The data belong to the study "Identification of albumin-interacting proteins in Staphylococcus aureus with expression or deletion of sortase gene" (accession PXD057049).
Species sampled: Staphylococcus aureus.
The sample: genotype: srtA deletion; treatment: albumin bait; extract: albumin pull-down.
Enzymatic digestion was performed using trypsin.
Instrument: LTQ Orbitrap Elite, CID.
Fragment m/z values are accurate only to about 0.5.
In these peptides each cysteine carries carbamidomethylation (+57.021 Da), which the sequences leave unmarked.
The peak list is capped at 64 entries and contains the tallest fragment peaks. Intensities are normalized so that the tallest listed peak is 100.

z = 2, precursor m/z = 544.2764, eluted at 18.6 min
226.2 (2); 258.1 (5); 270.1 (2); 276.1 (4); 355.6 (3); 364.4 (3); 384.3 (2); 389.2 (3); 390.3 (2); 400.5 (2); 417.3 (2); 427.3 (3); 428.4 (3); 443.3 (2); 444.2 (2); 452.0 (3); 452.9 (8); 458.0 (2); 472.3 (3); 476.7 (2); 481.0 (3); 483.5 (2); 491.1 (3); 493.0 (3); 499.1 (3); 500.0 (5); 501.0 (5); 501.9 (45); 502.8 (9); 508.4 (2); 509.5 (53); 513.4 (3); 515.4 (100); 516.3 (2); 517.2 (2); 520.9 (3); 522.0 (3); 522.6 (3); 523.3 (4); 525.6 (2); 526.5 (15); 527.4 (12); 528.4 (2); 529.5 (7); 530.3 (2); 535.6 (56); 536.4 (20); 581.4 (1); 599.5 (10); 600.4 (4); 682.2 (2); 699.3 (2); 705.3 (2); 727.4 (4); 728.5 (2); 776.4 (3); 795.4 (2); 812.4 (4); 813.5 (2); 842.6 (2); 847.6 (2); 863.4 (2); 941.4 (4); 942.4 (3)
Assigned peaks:
mz,ion
276.1,y2 +EK
389.2,y3 +L
226.2,b3 +GPA
812.4,b8
941.4,b9 +E
258.1,y2-H2O
682.2,b7-NH3
535.6,prec-H2O²⁺
813.5,b8 isotope
942.4,b9 isotope
Sequence: GPALDMNLEK
Posterior probability: 98%
Modifications: none; Chemical formula: C46H78N12O16S; Intensity explained: 18%; Bond coverage: 4 of 9; Observed mass: 1086.538 Da; Stretches of unproven order: G1-A3, L4-N7